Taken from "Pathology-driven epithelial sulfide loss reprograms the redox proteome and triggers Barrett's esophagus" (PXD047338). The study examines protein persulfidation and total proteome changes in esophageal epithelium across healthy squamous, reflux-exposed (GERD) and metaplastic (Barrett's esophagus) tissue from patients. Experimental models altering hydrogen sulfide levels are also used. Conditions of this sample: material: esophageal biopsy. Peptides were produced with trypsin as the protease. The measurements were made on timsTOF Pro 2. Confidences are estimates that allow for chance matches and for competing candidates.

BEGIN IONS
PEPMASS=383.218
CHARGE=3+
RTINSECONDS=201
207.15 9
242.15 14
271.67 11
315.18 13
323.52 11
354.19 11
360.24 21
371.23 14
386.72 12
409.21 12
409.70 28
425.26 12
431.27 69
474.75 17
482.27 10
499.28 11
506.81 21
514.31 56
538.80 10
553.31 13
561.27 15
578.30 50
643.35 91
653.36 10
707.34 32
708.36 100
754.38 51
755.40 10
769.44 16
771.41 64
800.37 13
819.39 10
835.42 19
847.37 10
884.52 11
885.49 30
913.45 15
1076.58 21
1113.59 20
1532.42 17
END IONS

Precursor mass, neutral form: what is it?
With 1.00728 as the proton mass, (m/z − 1.00728) × 3 = 1146.632 Da.

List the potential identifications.
AKLQEM[+15.9949]AGKR
Probability: 90%

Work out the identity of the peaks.
360.24	y_3
409.21	y_7-H2O 2+
409.70	y_7-NH3 2+
431.27	y_4
474.75	y_8 2+
499.28	int(KLQE)
514.31	y_5-CH4SO
538.80	y_9 2+
578.30	y_5
643.35	y_6-CH4SO
653.36	b_6-CH4SO
707.34	y_6
771.41	y_7-CH4SO
835.42	y_7
1076.58	y_9

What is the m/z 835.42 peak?
m/z 835.42, ion y_7, the last 7 residues (QEMAGKR), charge 1+.

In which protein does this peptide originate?
Envoplakin (EVPL, Q92817), residues 1215 to 1224.